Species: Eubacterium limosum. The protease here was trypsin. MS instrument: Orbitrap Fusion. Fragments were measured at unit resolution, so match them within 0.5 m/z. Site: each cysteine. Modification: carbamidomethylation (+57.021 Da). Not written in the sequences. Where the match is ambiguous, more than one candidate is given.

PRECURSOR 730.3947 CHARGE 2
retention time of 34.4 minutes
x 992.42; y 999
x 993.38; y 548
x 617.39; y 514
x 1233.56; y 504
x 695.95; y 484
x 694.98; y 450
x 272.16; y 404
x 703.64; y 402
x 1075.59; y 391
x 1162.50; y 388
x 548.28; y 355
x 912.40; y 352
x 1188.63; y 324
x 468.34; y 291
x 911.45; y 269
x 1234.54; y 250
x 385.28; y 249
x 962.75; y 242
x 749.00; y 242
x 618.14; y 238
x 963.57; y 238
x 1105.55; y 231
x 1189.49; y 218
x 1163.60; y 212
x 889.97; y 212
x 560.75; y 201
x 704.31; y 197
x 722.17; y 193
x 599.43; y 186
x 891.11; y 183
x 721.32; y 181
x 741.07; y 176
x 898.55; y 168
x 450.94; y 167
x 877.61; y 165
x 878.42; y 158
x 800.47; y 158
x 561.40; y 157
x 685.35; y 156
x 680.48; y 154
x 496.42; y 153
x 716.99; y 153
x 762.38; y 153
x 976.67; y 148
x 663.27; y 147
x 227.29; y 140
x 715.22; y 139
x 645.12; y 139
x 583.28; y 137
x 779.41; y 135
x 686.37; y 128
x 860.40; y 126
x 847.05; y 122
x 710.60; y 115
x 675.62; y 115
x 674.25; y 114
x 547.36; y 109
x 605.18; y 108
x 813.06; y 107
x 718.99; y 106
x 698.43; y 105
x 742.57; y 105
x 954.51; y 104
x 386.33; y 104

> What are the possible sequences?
{"LLAGLDDVDYLPR": "99%"}

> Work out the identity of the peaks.
227.29: b2
272.16: y2
385.28: y3
468.34: b5
548.28: y4
583.28: b6
617.39: y11++
663.27: y5
698.43: b7
721.32: p-H2O++
762.38: y6
779.41: b8-H2O
860.40: y7-NH3
912.40: b9
992.42: y8
993.38: y8 M+1
1075.59: b10
1105.55: y9
1162.50: y10
1163.60: y10 M+1
1188.63: b11
1189.49: b11 M+1
1233.56: y11
1234.54: y11 M+1

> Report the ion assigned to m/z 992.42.
It is y8 at m/z 992.42: the last 8 residues (DDVDYLPR), charge 1+.

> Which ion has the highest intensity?
That's y8 at m/z 992.42, in other words the last 8 residues (DDVDYLPR), charge 1+.